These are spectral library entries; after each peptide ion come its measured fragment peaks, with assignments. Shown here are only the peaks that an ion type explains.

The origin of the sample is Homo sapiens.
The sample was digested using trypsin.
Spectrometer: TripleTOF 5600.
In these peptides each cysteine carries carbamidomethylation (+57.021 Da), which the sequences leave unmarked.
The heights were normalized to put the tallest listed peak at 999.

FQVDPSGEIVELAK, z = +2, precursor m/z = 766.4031
86.0942: 102 "imm(L/I)"
129.1016: 102 "y1-H2O"
276.1313: 999 "b2"
331.2398: 94 "y3"
342.2050: 102 "int(EIV)"
358.1798: 74 "b3-NH3"
375.2003: 254 "b3"
455.2901: 82 "int(IVEL)"
460.2838: 158 "y4"
490.2325: 151 "b4"
521.7917: 122 "y10++"
559.3373: 164 "y5"
583.3071: 235 "int(PSGEIV)"
672.4319: 111 "y6"
757.8924: 76 "p-NH3++"
858.4949: 106 "y8"
945.5355: 173 "y9"
1042.5834: 505 "y10"
1139.6166: 91 "y11-H2O"
1157.6072: 658 "y11"
1256.6591: 412 "y12"
P(correct): 0.99

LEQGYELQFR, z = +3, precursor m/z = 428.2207
84.0441: 134 "imm(E-H2O)"
120.0807: 132 "imm(F)"
136.0747: 464 "imm(Y)"
322.1834: 433 "y2"
371.1959: 132 "b3"
433.2245: 104 "y3-NH3"
450.2466: 999 "y3"
546.3062: 147 "y4-NH3"
591.2668: 96 "b5"
674.3615: 167 "y5-H2O"
692.3849: 178 "y5"
702.3130: 125 "b6-H2O"
720.3188: 147 "b6"
P(correct): 0.95